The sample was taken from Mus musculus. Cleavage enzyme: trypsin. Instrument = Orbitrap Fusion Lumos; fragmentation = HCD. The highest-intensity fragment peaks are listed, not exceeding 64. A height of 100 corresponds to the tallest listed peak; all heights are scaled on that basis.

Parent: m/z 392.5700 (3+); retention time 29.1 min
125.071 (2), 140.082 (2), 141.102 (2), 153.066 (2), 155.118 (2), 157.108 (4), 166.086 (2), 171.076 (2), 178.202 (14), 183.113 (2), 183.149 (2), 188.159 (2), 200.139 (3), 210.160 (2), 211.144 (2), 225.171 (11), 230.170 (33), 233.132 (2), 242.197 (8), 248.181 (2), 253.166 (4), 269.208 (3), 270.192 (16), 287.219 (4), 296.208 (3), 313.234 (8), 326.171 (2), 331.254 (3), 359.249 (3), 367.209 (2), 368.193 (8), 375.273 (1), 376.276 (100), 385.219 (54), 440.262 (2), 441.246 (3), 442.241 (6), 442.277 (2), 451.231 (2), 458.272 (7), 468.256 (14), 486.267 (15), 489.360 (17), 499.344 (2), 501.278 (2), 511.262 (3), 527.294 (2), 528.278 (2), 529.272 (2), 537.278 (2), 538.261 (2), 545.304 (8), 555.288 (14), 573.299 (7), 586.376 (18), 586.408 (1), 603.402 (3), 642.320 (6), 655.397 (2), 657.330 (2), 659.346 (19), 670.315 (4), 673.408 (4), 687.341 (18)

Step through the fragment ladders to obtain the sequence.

The precursor at m/z 392.5700 with charge 3+ has a neutral mass of 1174.688 Da.

y ladder as read from the C-terminus, with water plus a proton (19.018) as the base:
y1 376.276: +357.258 = K(+229.16)
y2 489.360: +113.084 = L/I
y3 603.402: +114.042 = N
From the last y ion to the intact peptide (MH+): 572.29 = an unassigned stretch

The b ladder begins at 1.007 (a proton) and is read from the N-terminus:
b2 270.192: +269.185 = a gap (could be L/I + R, in either order)
b3 385.219: +115.027 = D
b4 486.267: +101.048 = T
b5 573.299: +87.032 = S
b6 687.341: +114.042 = N
Gap between the last b ion and the whole peptide (MH+, less water): 470.34 = a gap (could be K(+229.16) + L/I, in either order)

From these steps alone: {269.185}DTSNLK[+229.1629]. Read L as L or I.

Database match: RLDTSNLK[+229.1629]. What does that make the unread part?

RL weighs 269.185, for the gap of 269.185.
Calculated mass 1174.687 Da; observed 1174.688 Da.

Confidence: almost certain
Labelled peaks: 376.276 = y1; 489.360 = y2; 603.402 = y3; 270.192 = b2; 385.219 = b3; 486.267 = b4; 573.299 = b5; 687.341 = b6; 359.249 = y1-NH3; 586.376 = y3-NH3; 673.408 = y4-NH3; 253.166 = b2-NH3; 367.209 = b3-H2O; 368.193 = b3-NH3; 468.256 = b4-H2O; 555.288 = b5-H2O; 670.315 = b6-NH3; 242.197 = a2; 458.272 = a4; 545.304 = a5; 659.346 = a6; 230.170 = cleaved tag